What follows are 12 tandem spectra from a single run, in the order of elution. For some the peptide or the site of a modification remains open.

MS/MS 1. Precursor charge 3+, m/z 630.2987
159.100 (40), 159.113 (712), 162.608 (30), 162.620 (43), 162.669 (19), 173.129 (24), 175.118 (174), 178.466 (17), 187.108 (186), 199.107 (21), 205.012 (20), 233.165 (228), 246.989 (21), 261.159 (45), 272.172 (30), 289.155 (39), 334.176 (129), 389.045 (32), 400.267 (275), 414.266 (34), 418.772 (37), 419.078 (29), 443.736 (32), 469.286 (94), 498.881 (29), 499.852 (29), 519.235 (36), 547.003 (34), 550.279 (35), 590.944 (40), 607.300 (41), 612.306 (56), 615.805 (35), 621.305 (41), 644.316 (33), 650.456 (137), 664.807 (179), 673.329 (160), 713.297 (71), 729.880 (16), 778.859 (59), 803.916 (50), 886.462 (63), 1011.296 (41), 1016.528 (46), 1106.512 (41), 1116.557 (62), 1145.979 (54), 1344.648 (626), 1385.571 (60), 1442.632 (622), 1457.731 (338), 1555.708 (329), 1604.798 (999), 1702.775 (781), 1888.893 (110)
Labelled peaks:
159.113	a2
175.118	y1
187.108	b2
233.165	internal FL-CO
261.159	internal FL
334.176	b3
400.267	y3
443.736	y8-H3PO4++
469.286	y4-H3PO4
615.805	y11-H3PO4++
713.297	y12-NH3++
1116.557	y10-H3PO4
1344.648	y12-H3PO4
1442.632	y12
1457.731	y13-H3PO4
1555.708	y13
1604.798	y14-H3PO4
1702.775	y14
Putative IDs:
* SVFLNNTESSDKS[Phospho]PKR, fairly high, 95%
Modifications: phosphorylation on S13

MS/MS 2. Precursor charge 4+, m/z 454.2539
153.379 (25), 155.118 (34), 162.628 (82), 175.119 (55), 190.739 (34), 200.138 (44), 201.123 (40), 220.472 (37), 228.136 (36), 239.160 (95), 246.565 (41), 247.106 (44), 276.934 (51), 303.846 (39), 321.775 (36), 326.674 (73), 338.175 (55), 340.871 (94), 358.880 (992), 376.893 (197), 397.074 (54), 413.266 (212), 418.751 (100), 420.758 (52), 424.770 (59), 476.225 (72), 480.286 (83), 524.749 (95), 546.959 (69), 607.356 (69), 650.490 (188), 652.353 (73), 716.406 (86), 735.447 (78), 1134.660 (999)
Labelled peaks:
200.138	a2
201.123	y2-NH3
228.136	b2
424.770	y7++
476.225	b4-H2O
480.286	y8-NH3++
607.356	y5
716.406	y13-H2O++
735.447	y6
1134.660	y10
Putative IDs:
* NIHESVSAQIKKNFAK, fairly high, 90%
Modifications: none

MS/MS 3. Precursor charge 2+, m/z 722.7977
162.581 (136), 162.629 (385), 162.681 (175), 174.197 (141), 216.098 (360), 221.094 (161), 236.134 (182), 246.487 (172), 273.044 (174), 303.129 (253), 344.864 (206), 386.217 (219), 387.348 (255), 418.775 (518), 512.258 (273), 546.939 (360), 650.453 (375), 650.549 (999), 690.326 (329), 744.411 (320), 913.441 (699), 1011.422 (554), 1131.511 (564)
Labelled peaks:
216.098	b2
303.129	b3
386.217	y3
512.258	y5-H3PO4
913.441	y10-H3PO4
1011.422	y10
1131.511	y12-H3PO4
Putative IDs:
* TNSMGSSGLGS[Phospho]PNR, medium, 80%
* TNSMGSS[Phospho]GLGSPNR, very low, 5%
* another sequence or form, very low, 15%
The site of the modification is ambiguous.

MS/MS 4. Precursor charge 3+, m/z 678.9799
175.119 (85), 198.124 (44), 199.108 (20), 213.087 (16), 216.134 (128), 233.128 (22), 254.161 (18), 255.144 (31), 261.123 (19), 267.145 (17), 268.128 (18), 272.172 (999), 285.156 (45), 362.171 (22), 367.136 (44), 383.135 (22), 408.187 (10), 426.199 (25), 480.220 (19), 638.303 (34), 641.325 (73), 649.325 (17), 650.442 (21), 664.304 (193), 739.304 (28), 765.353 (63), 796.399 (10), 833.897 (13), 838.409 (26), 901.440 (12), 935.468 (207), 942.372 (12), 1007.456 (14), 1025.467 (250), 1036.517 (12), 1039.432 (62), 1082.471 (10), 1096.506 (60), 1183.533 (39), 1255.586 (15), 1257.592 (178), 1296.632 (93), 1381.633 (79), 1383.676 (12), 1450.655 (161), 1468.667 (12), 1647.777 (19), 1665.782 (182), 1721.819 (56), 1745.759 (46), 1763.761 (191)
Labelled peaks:
175.119	y1
198.124	b2-H2O
199.108	b2-NH3
213.087	internal DP
216.134	b2
233.128	internal PY-CO
254.161	y2-H2O
255.144	y2-NH3
261.123	internal PY
272.172	y2
285.156	b3-H3PO4
362.171	internal PYT
367.136	internal HND
383.135	b3
480.220	internal LHND
638.303	y5
641.325	b7-H3PO4
664.304	internal PSLHND
739.304	b7
838.409	y7
901.440	b9-H3PO4
935.468	y8
1036.517	y9
1296.632	y11
1665.782	b16-H3PO4
1721.819	y16-H3PO4
1745.759	b16-H2O
1763.761	b16
Putative IDs:
* SKS[Phospho]PTSAPYTPSLHNDPR, fairly high, 95%
Modifications: phosphorylation on S3

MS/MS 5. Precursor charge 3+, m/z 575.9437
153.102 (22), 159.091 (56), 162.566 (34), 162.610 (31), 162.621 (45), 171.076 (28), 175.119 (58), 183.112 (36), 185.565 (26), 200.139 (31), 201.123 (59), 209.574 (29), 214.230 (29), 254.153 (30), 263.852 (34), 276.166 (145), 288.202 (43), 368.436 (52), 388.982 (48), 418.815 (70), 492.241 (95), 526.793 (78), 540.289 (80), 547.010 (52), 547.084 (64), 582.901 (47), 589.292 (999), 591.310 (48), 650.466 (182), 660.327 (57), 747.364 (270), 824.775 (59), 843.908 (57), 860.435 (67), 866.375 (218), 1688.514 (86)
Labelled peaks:
175.119	y1
183.112	b2-H2O
201.123	b2
276.166	y2
492.241	y4
540.289	b5-H3PO4
589.292	y5
660.327	y6
747.364	y7
866.375	b7
Putative IDs:
* LSRS[Phospho]NIDLSAPSETR, low, 60%
* LS[Phospho]RSNIDLSAPSETR, low, 40%
The site of the modification is ambiguous.

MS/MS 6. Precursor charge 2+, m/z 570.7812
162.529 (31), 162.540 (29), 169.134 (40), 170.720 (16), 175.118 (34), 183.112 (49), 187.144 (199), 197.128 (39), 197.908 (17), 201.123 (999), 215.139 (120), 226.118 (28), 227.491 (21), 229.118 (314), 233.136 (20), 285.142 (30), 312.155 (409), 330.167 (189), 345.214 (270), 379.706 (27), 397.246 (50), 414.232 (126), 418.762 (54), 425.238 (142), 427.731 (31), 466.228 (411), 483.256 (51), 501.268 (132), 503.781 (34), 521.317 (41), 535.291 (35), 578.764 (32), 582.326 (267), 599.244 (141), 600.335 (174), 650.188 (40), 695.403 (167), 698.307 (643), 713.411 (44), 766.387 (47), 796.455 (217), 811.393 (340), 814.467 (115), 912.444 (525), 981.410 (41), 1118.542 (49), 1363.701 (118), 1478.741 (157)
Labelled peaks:
187.144	internal LT-CO
197.128	internal LT-H2O
201.123	a2
215.139	internal LT
229.118	b2
312.155	b3-H2O
330.167	b3
345.214	y3
414.232	y4-H3PO4
425.238	b4-H2O
501.268	y5-H3PO4
599.244	y5
600.335	y6-H3PO4
698.307	y6
811.393	y7
814.467	y8-H3PO4
912.444	y8
Putative IDs:
* DLTIVSS[Phospho]PTK, fairly high, 90%
* DLTIVS[Phospho]SPTK, very low, 10%
The site of the modification is ambiguous.
Modifications: phosphorylation on S7

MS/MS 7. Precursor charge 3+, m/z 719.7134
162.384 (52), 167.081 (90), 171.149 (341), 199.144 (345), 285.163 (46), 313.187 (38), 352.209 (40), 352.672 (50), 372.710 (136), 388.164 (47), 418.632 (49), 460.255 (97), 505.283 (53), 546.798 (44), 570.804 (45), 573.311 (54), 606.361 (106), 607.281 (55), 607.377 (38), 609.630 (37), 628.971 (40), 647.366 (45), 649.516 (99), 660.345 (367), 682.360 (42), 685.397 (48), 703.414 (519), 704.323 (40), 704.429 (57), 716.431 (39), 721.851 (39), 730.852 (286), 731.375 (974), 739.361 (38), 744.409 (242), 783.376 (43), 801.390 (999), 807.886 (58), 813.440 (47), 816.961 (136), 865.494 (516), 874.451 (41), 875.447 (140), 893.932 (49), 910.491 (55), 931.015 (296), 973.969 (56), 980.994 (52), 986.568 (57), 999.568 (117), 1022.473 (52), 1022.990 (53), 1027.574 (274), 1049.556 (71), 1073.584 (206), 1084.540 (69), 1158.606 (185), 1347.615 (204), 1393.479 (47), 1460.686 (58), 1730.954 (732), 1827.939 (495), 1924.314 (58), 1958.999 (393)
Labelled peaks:
171.149	a2
199.144	b2
313.187	y3-H3PO4
352.209	y7-H3PO4++
352.672	y6++
606.361	y6-H3PO4
607.281	y5
703.414	y7-H3PO4
730.852	y14-NH3++
783.376	y7-H2O
801.390	y7
816.961	y16-H3PO4++
865.494	y17-H3PO4++
931.015	y18-H3PO4++
986.568	y10-H3PO4
1073.584	b10
1084.540	y10
1827.939	y17
1958.999	y18
Putative IDs:
* VVMPPRPPAQPSVPPPVS[Phospho]PK, fairly high, 90%
Modifications: phosphorylation on S18

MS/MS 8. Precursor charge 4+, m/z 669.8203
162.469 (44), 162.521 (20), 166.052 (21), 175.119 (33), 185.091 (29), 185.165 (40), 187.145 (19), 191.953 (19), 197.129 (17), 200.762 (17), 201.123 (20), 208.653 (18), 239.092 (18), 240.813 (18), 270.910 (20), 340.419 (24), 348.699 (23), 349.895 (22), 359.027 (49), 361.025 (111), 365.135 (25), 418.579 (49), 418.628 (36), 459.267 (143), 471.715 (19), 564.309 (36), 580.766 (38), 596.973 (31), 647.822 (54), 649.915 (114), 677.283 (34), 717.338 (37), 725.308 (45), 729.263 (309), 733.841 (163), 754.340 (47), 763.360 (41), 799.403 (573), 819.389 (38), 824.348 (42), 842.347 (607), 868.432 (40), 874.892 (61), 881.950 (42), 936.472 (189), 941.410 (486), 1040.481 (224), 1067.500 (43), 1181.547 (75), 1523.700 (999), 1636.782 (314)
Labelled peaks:
175.119	y1
365.135	b7++
459.267	y4
647.822	y11++
729.263	b7
733.841	y13++
799.403	y7
842.347	b8
868.432	y16++
936.472	y8
941.410	b9
1040.481	b10
1067.500	y9
1181.547	y10
1523.700	y14
1636.782	y15
Putative IDs:
* HTSC[Carbamidomethyl]GADLVVLGGDLNMHPQDLGNR, high, 99%
Modifications: carbamidomethylation on C4

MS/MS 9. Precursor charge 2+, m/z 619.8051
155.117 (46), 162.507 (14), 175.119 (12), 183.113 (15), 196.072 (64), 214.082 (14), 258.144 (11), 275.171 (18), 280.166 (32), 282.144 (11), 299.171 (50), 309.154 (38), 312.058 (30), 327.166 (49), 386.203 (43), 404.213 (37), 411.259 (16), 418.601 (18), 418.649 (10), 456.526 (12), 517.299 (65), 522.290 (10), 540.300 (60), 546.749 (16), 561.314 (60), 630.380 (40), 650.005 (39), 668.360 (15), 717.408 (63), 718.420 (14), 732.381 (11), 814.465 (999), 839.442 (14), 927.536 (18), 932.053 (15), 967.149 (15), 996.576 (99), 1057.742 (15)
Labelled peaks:
214.082	b3-H3PO4
258.144	y2-NH3
275.171	y2
312.058	b3
327.166	b4-H3PO4
386.203	y3-H2O
404.213	y3
411.259	internal LPSI
517.299	y4
540.300	internal PSILE
630.380	y5
668.360	internal PSILEQ
717.408	y6
814.465	y7
996.576	y9-H3PO4
Putative IDs:
* GSS[Phospho]LPSILEQK, medium, 80%
* GS[Phospho]SLPSILEQK, very low, 20%
The site of the modification is ambiguous.

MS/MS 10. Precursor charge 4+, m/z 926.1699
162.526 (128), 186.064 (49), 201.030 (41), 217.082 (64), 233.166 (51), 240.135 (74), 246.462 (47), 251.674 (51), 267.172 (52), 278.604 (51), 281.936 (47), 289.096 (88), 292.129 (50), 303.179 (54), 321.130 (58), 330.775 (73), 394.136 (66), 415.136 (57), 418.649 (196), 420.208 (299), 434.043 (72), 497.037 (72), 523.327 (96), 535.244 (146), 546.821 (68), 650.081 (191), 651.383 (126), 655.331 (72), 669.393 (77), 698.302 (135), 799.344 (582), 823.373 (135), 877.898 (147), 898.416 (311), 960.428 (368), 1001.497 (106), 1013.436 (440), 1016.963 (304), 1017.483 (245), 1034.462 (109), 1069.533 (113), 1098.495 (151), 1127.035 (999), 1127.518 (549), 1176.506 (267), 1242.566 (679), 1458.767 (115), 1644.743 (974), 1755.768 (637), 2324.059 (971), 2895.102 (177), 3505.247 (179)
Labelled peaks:
217.082	internal DT
240.135	b2-H2O
289.096	internal C[Carbamidomethyl]AG
292.129	internal QY
420.208	y4
523.327	b5-H2O
535.244	y5
651.383	b6-H2O
669.393	b6
698.302	y6
799.344	y7
877.898	y15-H2O++
898.416	y8
960.428	y16++
1013.436	y9
1016.963	y17++
1098.495	y18++
1127.035	y19++
1176.506	y10
1242.566	y21++
1644.743	y14
1755.768	y15-NH3
2324.059	y20
Putative IDs:
* EKGILQGC[Carbamidomethyl]NSMC[Carbamidomethyl]AGYLFQPDKQYDVTYDTGDK, fairly high, 85%
* EKGLLQGC[Carbamidomethyl]NSMC[Carbamidomethyl]AGYLFQPDKQYDVTYDTGDK, very low, 5%
Mass alone cannot separate the I and L versions.
Modifications: carbamidomethylation on C8 and carbamidomethylation on C12

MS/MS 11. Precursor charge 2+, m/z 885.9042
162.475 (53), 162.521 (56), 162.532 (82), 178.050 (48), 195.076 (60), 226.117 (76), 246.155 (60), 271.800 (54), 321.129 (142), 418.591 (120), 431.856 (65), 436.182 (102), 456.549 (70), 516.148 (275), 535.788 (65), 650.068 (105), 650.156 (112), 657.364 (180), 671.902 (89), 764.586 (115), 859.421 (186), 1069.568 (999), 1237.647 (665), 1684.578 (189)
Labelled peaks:
246.155	y2
436.182	b5-H3PO4
516.148	b5-H2O
657.364	y6
859.421	y8
1237.647	y12
Putative IDs:
* [Gln->pyro-Glu]-QGS[Phospho]PTPAPLSDNPSLAR, low, 60%
* [Gln->pyro-Glu]-QGSPT[Phospho]PAPLSDNPSLAR, very low, 30%
The site of the modification is ambiguous.

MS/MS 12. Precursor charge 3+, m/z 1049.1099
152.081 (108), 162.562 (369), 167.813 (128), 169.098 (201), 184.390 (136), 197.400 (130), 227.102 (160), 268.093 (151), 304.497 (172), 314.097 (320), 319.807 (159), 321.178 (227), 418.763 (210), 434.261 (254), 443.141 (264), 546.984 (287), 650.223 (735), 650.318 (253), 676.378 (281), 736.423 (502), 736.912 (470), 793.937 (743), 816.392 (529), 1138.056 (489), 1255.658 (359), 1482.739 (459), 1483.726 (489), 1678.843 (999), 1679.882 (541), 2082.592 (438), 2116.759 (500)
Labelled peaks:
314.097	b3-H3PO4
321.178	y3
434.261	y4
443.141	b4-H3PO4
736.423	y13++
793.937	y14++
1138.056	y20++
Putative IDs:
* S[Phospho]DEEDTNDDDDDIDPQTIDKLIEISSK, fairly high, 90%
Modifications: phosphorylation on S1

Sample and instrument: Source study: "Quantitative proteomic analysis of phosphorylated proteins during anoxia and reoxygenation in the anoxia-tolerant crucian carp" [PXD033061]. Organism: Carassius carassius. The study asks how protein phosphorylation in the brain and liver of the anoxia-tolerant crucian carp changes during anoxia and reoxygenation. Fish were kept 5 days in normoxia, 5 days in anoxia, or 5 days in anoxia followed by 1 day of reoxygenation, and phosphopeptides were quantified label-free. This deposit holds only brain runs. Experimental condition: material: brain; extract: phosphopeptides (TiO2 enrichment). Proteolytic enzyme: trypsin. The instrument was Q Exactive.